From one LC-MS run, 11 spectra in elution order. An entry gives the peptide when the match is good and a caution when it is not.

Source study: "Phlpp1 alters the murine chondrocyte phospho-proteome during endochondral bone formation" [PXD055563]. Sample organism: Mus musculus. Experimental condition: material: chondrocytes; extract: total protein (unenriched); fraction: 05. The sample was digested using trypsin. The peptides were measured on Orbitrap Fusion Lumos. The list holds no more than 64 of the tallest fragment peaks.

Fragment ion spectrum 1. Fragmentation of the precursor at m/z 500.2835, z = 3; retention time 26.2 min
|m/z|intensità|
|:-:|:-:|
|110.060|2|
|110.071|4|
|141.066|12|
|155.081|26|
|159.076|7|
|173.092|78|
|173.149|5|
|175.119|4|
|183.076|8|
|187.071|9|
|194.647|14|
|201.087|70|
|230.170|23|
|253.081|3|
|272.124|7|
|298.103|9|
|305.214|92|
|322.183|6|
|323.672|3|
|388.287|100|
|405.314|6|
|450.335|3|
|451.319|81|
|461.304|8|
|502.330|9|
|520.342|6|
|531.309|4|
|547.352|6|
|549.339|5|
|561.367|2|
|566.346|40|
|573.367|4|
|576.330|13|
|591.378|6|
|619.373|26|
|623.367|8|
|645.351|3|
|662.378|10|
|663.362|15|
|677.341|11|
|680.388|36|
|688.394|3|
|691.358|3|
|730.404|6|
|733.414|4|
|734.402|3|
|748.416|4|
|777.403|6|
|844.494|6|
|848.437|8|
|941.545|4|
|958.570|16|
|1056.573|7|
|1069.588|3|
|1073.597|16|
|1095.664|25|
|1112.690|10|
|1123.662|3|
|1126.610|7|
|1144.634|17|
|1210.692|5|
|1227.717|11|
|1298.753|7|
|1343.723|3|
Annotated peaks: [(451.319, "y1 +K[+304.2071]"), (566.346, "y2 +D"), (680.388, "y3 +N"), (1112.690, "y4 +K[+304.2071]"), (1227.717, "y5 +D"), (1298.753, "y6 +A"), (201.087, "b2 +AE"), (272.124, "b3 +A"), (662.378, "y3-H2O"), (663.362, "y3-NH3"), (1095.664, "y4-NH3"), (1210.692, "y5-NH3"), (183.076, "b2-H2O"), (173.092, "a2"), (159.076, "internal-AD-CO"), (187.071, "internal-AD"), (547.352, "internal-K[+304.2071]N"), (619.373, "internal-ADK[+304.2071]"), (733.414, "internal-ADK[+304.2071]N"), (748.416, "internal-EADK[+304.2071]"), (777.403, "internal-DK[+304.2071]ND"), (305.214, "tag ion")]
Proposed sequence: AEADK[+304.2071]NDK[+304.2071], probability 99%
Calculated monoisotopic mass: 1497.8284 Da; Cleavages seen: 6 of 7

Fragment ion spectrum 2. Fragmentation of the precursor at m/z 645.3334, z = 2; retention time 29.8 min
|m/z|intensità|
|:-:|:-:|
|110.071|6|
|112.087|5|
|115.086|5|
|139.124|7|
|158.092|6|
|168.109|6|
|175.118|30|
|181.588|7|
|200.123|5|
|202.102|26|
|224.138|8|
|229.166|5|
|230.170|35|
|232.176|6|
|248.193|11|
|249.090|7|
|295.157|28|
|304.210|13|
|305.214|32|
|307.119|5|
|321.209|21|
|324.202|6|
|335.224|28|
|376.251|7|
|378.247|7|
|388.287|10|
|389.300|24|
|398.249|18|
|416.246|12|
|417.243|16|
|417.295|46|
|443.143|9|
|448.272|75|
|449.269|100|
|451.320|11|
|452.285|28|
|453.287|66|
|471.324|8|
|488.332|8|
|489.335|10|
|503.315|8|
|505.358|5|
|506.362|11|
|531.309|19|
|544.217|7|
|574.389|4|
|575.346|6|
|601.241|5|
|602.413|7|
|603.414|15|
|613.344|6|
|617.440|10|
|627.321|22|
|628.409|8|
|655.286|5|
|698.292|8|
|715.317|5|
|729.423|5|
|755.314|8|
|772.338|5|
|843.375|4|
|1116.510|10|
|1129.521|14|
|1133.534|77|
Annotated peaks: [(175.118, "y1 +R"), (715.317, "y6"), (772.338, "y7 +G"), (843.375, "y8 +A"), (376.251, "b1 +[+304.2071]-A"), (575.346, "b4 +AAG"), (729.423, "b6 +PG"), (158.092, "y1-NH3"), (544.217, "y4-NH3"), (601.241, "y5-NH3"), (698.292, "y6-NH3"), (755.314, "y7-NH3"), (112.087, "imm(R-NH3)"), (305.214, "tag ion")]
Proposed sequence: [+304.2071]-AAAGPGPC[+57.0215]ER, probability 90%
Calculated monoisotopic mass: 1288.6519 Da; Cleavages seen: 6 of 9; Specificity: one end was not made by the enzyme

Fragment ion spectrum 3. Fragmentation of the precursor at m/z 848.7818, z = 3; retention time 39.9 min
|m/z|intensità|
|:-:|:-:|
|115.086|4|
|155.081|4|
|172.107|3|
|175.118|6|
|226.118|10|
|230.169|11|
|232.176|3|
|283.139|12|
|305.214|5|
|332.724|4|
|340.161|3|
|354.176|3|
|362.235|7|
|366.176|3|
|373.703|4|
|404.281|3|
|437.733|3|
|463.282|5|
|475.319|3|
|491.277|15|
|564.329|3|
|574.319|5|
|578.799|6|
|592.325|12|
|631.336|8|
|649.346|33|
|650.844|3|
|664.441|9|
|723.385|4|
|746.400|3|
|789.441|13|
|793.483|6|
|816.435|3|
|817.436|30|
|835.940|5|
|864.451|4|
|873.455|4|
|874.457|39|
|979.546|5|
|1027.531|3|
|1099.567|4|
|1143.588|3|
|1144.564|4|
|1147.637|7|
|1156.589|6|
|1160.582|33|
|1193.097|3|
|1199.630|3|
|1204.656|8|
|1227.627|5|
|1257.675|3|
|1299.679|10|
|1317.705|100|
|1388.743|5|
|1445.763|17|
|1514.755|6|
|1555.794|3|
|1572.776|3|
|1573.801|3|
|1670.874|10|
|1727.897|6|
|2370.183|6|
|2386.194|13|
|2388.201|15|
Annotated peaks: [(175.118, "y1 +R"), (664.441, "y3 +GK[+304.2071]"), (332.724, "y3(2+)"), (793.483, "y4 +E"), (979.546, "y6 +GE"), (1147.637, "y8 +PA"), (574.319, "y8(2+)"), (1204.656, "y9 +G"), (1317.705, "y10 +P[+15.9949]"), (1388.743, "y11 +A"), (1445.763, "y12 +G"), (723.385, "y12(2+)"), (1670.874, "y14 +PQ"), (835.940, "y14(2+)"), (1727.897, "y15 +G"), (864.451, "y15(2+)"), (1027.531, "y19(2+)"), (362.235, "b1 +[+304.2071]-G"), (491.277, "b2 +E"), (592.325, "b3 +T"), (649.346, "b4 +G"), (746.400, "b5 +P"), (817.436, "b6 +A"), (874.457, "b7 +G"), (1099.567, "b9 +PQ"), (1156.589, "b10 +G"), (1227.627, "b11 +A"), (650.844, "y10-NH3(2+)"), (631.336, "b4-H2O"), (463.282, "a2"), (564.329, "a3"), (789.441, "a6"), (1199.630, "a11"), (155.081, "internal-GP"), (226.118, "internal-PQ"), (283.139, "internal-GPQ"), (340.161, "internal-GPQG"), (354.176, "internal-AGPQ"), (305.214, "tag ion")]
Proposed sequence: [+304.2071]-GETGPAGPQGAP[+15.9949]GPAGEEGK[+304.2071]R, probability 90%
Calculated monoisotopic mass: 2543.3225 Da; Cleavages seen: 16 of 20

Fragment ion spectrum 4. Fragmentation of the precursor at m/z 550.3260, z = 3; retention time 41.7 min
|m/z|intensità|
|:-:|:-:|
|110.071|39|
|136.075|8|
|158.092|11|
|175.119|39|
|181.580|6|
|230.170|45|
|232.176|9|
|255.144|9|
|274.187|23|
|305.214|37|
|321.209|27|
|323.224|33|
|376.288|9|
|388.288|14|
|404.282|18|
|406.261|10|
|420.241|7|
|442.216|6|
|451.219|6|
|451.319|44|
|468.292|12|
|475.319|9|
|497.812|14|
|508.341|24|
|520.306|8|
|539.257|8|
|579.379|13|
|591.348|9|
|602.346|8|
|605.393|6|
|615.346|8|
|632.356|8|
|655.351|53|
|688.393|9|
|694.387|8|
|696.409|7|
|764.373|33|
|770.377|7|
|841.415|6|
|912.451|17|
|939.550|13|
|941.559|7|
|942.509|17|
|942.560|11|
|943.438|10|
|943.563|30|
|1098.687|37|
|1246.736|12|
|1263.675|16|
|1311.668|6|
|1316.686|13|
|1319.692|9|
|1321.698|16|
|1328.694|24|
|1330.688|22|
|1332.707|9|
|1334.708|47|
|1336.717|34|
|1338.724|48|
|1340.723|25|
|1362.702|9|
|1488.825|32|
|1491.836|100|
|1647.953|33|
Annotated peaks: [(175.119, "y1 +R"), (274.187, "y2 +V"), (655.351, "y5 +VH[+15.9949]E"), (770.377, "y6 +D"), (841.415, "y7 +A"), (912.451, "y8 +A"), (497.812, "b4(2+)"), (1246.736, "b6 +VH[+15.9949]"), (688.393, "b7(2+) +E"), (158.092, "y1-NH3"), (539.257, "y4-NH3"), (110.071, "imm(H)"), (305.214, "tag ion")]
Proposed sequence: [+304.2071]-K[+304.2071]AADVH[+15.9949]EVR, probability 75%

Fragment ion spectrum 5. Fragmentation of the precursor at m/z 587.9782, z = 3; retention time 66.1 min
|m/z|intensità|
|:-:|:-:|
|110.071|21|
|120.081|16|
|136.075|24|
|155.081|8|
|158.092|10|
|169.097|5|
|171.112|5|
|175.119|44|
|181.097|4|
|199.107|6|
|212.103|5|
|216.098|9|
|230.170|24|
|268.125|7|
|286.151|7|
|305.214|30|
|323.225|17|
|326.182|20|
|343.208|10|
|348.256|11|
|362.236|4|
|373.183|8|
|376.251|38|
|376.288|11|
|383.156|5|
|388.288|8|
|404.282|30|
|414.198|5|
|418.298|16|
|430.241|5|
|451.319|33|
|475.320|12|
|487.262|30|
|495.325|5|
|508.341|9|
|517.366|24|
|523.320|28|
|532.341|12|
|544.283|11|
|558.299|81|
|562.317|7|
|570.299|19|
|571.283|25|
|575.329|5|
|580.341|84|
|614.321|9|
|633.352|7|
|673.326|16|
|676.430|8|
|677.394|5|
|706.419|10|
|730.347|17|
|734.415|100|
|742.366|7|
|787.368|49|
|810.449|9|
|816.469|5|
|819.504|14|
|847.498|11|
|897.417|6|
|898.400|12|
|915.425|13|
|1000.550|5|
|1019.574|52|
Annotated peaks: [(175.119, "y1 +R"), (343.208, "y3 +PA"), (430.241, "y4 +S"), (487.262, "y5 +G"), (558.299, "y6 +A"), (673.326, "y7 +N[+0.9840]"), (730.347, "y8 +G"), (787.368, "y9 +G"), (915.425, "y10 +Q"), (376.251, "b1 +[+304.2071]-A"), (523.320, "b2 +F"), (580.341, "b3 +G"), (677.394, "b4 +P"), (734.415, "b5 +G"), (847.498, "b6 +L"), (158.092, "y1-NH3"), (326.182, "y3-NH3"), (897.417, "y10-H2O"), (898.400, "y10-NH3"), (348.256, "a1"), (495.325, "a2"), (706.419, "a5"), (819.504, "a6"), (155.081, "internal-GP"), (169.097, "internal-PA"), (171.112, "internal-GL"), (212.103, "internal-GPG"), (216.098, "internal-AGS"), (120.081, "imm(F)"), (305.214, "tag ion")]
Proposed sequence: [+304.2071]-AFGPGLQGGN[+0.9840]AGSPAR, probability 99%
Calculated monoisotopic mass: 1760.9130 Da; Cleavages seen: 14 of 15

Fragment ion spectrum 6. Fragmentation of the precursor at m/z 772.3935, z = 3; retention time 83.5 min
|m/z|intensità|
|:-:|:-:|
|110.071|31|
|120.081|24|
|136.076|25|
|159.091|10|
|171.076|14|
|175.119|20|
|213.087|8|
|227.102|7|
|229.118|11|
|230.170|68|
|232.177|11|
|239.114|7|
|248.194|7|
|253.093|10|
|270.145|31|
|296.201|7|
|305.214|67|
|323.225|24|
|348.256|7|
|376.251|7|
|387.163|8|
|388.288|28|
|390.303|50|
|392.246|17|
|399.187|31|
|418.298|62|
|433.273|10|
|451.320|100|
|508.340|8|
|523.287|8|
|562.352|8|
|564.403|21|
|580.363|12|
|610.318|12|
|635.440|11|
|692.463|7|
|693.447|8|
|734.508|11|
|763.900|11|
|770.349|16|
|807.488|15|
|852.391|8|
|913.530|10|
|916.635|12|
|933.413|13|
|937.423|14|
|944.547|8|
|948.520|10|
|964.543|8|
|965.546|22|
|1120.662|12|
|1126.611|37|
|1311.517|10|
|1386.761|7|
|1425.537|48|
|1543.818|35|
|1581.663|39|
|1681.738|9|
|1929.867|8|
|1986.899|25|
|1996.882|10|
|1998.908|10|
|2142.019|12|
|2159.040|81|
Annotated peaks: [(451.320, "y1 +K[+304.2071]"), (564.403, "y2 +L"), (635.440, "y3 +A"), (734.508, "y4 +V"), (1120.662, "y7 +RDD"), (392.246, "b1 +[+304.2071]-S"), (523.287, "b2 +M"), (610.318, "b3 +S"), (770.349, "b4 +C[+57.0215]"), (933.413, "b5 +Y"), (1581.663, "b10"), (387.163, "internal-DRD"), (120.081, "imm(F)"), (136.076, "imm(Y)"), (305.214, "tag ion")]
Proposed sequence: [+304.2071]-SMSC[+57.0215]YFDRDDVALK[+304.2071], probability 99%
Calculated monoisotopic mass: 2314.1583 Da; Cleavages seen: 10 of 13; Specificity: one end was not made by the enzyme

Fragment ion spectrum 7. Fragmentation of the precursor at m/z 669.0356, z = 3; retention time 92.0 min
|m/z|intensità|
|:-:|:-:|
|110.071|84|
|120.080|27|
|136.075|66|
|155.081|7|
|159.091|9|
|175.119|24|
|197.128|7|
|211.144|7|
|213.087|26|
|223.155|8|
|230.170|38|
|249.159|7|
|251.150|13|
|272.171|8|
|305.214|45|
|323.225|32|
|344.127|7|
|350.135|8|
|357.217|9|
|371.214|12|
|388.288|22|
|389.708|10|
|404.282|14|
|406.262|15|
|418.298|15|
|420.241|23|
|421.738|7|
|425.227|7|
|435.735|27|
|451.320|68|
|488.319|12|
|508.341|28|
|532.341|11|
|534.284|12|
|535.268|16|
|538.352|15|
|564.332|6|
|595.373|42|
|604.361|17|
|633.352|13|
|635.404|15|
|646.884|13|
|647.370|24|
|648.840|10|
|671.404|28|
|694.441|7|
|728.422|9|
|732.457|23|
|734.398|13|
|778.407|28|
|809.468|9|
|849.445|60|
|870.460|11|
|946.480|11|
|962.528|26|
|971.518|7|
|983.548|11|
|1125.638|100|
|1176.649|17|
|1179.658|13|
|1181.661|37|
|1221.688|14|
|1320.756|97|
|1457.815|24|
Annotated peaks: [(451.320, "y1 +K[+304.2071]"), (508.341, "y2 +G"), (595.373, "y3 +S"), (694.441, "y4 +V"), (809.468, "y5 +D"), (404.282, "b1 +[+304.2071]-V"), (532.341, "b2 +Q"), (647.370, "b3 +N[+0.9840]"), (778.407, "b4 +M"), (849.445, "b5 +A"), (962.528, "b6 +L"), (350.135, "internal-YAD"), (136.075, "imm(Y)"), (305.214, "tag ion")]
Proposed sequence: [+304.2071]-VQN[+0.9840]MALYADVSGK[+304.2071], probability 99%
Calculated monoisotopic mass: 2004.0847 Da; Cleavages seen: 11 of 12

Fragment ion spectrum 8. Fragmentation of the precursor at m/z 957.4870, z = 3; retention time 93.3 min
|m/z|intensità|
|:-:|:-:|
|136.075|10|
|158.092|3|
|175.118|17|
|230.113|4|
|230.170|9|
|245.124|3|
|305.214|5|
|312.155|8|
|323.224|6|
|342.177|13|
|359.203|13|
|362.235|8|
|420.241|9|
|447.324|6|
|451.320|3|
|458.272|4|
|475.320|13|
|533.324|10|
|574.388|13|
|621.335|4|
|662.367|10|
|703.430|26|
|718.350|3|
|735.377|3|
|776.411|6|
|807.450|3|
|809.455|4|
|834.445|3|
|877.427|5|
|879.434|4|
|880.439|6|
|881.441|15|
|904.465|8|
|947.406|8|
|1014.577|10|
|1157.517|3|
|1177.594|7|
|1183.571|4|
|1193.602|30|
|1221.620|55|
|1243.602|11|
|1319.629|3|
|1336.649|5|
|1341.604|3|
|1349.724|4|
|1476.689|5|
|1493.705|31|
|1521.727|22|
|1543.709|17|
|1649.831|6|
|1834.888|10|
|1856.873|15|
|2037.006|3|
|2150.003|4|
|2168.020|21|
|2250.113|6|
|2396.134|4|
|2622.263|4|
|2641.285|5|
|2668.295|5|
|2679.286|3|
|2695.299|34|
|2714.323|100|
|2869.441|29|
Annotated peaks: [(175.118, "y1 +R"), (359.203, "y3 +PS"), (458.272, "y4 +V"), (621.335, "y5 +Y"), (735.377, "y6 +N"), (834.445, "y7 +V"), (1221.620, "y11"), (1336.649, "y12 +D"), (1521.727, "y14 +NA"), (1834.888, "y17 +VVD"), (2168.020, "y20 +PVD[+21.9819]"), (2396.134, "y22 +VE"), (362.235, "b1 +[+304.2071]-G"), (475.320, "b2 +L"), (574.388, "b3 +V"), (703.430, "b4 +E"), (1349.724, "b10"), (1649.831, "b13 +NAD"), (2037.006, "b17"), (2250.113, "b19 +VN"), (158.092, "y1-NH3"), (245.124, "y2-NH3"), (342.177, "y3-NH3"), (718.350, "y6-NH3"), (1319.629, "y12-NH3"), (2150.003, "y20-H2O"), (2679.286, "b23-NH3"), (447.324, "a2"), (136.075, "imm(Y)"), (305.214, "tag ion")]
Proposed sequence: [+304.2071]-GLVEPVDVVDNADGTQTVNYVPSR with a sodium ion in place of a proton (+21.982 Da); the site is not settled, probability 90%

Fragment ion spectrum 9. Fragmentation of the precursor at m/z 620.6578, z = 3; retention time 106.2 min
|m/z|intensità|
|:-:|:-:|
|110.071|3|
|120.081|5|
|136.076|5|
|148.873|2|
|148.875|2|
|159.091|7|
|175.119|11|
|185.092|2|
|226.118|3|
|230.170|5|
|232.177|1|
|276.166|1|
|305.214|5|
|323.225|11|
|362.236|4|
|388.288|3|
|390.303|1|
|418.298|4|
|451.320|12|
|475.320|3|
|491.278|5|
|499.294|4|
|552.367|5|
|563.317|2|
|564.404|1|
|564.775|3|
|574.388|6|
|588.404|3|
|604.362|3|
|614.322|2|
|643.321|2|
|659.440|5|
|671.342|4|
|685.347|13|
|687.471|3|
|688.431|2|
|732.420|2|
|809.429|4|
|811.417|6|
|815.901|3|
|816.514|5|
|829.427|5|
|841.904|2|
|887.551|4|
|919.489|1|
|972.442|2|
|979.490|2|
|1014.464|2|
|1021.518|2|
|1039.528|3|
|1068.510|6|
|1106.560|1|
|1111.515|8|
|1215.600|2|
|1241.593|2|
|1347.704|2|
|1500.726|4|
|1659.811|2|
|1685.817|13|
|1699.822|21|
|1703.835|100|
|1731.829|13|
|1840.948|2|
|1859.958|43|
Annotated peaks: [(175.119, "y1 +R"), (276.166, "y2 +T"), (809.429, "y6"), (564.775, "y9(2+) +PAE[+21.9819]"), (685.347, "y12(2+) +AGI"), (362.236, "b1 +[+304.2071]-G"), (491.278, "b2 +E"), (732.420, "b5 +AGI"), (1014.464, "y8-NH3"), (1111.515, "y9-NH3"), (1859.958, "p"), (120.081, "imm(F)"), (159.091, "imm(W)"), (305.214, "tag ion")]
Proposed sequence: [+304.2071]-GEAGIPAEFSIWTR and a sodium ion in place of a proton (+21.982 Da), position not fixed by the fragments, probability 40%

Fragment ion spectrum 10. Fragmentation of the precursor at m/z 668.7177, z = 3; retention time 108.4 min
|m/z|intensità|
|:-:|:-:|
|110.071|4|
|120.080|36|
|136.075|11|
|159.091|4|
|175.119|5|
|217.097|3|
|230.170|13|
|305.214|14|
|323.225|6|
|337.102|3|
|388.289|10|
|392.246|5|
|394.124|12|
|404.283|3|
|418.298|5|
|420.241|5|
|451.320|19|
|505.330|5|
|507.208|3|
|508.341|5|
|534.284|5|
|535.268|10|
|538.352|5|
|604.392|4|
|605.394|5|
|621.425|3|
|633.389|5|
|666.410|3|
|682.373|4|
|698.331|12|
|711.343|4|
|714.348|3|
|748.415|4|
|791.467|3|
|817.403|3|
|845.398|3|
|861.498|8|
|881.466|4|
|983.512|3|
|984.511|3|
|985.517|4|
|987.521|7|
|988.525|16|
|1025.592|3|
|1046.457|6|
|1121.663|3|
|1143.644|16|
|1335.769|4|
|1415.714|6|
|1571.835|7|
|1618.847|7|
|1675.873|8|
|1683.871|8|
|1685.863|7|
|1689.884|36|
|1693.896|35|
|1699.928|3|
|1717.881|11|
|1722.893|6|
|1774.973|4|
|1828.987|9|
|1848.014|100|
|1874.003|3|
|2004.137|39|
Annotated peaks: [(451.320, "y1 +K[+304.2071]"), (538.352, "y2 +S"), (666.410, "y4 +GA"), (1121.663, "y8"), (392.246, "b1 +[+304.2071]-S"), (505.330, "b2 +I"), (633.389, "b3 +Q"), (605.394, "a3"), (2004.137, "p"), (159.091, "imm(W)"), (305.214, "tag ion")]
Proposed sequence: [+304.2071]-SIQLDGLVWGASK[+304.2071], carrying a sodium ion in place of a proton (+21.982 Da) at an undetermined site, probability 40%

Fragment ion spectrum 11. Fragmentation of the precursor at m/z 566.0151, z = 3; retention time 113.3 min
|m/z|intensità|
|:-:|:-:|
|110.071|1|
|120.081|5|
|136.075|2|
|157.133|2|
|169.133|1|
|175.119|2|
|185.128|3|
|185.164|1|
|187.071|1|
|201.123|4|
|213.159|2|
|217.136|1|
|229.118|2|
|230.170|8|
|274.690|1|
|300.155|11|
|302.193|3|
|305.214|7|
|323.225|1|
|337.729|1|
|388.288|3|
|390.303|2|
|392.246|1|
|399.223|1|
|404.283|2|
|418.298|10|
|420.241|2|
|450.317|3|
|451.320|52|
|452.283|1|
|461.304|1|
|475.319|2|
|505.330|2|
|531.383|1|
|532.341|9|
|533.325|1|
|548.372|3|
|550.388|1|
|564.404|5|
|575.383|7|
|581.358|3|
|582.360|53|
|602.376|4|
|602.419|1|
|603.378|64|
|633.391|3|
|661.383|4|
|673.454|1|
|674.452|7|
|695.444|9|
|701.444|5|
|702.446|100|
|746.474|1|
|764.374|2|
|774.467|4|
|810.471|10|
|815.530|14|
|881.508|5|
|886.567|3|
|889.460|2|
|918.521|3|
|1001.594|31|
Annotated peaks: [(451.320, "y1 +K[+304.2071]"), (582.360, "y2 +M"), (695.444, "y3 +I"), (810.471, "y4 +D"), (881.508, "y5 +A"), (418.298, "b1 +[+304.2071]-L"), (475.319, "b2 +G"), (532.341, "b3 +G"), (603.378, "b4 +A"), (702.446, "b5 +V"), (815.530, "b6 +L"), (886.567, "b7 +A"), (1001.594, "b8 +D"), (390.303, "a1"), (575.383, "a4"), (674.452, "a5"), (157.133, "internal-LA-CO"), (185.128, "internal-LA"), (185.164, "internal-VL-CO"), (187.071, "internal-AD"), (201.123, "internal-DI-CO"), (213.159, "internal-VL"), (229.118, "internal-DI"), (300.155, "internal-LAD"), (399.223, "internal-VLAD"), (305.214, "tag ion")]
Proposed sequence: [+304.2071]-LGGAVLADIMK[+304.2071], probability 99%
Calculated monoisotopic mass: 1695.0250 Da; Cleavages seen: 10 of 10; Specificity: one end was not made by the enzyme